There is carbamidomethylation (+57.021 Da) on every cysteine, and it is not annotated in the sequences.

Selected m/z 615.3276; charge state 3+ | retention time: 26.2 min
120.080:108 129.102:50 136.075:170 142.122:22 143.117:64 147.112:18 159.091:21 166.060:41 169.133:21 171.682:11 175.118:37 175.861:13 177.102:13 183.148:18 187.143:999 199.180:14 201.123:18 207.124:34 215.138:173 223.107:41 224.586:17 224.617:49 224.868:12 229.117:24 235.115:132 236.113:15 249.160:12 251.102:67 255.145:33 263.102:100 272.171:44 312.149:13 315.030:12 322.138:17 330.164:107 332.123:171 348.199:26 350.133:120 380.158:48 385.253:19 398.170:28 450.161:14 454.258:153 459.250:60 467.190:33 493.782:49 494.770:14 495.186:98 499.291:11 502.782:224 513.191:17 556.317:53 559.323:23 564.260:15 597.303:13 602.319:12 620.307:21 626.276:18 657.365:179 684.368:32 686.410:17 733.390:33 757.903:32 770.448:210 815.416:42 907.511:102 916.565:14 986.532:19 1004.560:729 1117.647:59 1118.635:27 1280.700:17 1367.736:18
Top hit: TLDFSYLPHLTGNIPR (prob. 99%)
Calculated mass: 1842.9628 Da | Matched intensity: 82% | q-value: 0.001 | Residues the ladder does not order: T1-L2
Annotation:
187.143,a2
1004.560,y9
502.782,y9²⁺
770.448,y7
657.365,y6
215.138,b2
332.123,internal DFS-H2O
136.075,Imm-Y
454.258,y8²⁺
350.133,internal DFS
120.080,Imm-F
330.164,b3
907.511,y8
263.102,internal DF
251.102,internal SY
1117.647,y10
556.317,y5
493.782,y9-H2O²⁺
380.158,internal FSY-H2O
272.171,y2
815.416,y14²⁺
223.107,internal SY-CO
175.118,y1
255.145,y2-NH3
757.903,y13²⁺
684.368,y12²⁺
398.170,internal FSY
348.199,internal LPH
229.117,internal LD
559.323,y10²⁺
620.307,internal PHLTGN
986.532,y9-H2O
385.253,y3
201.123,internal LD-CO
1367.736,y12
513.191,internal DFSY
1280.700,y11
564.260,b5
312.149,b3-H2O
499.291,y4

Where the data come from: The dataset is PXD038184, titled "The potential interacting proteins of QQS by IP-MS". The sample was sourced from Arabidopsis thaliana. Experimental condition: material: anthers; time: flower stage 12-15; extract: immunoprecipitate. Enzymatic digestion was performed using trypsin. Spectra were acquired by HCD fragmentation; the instrument was LTQ.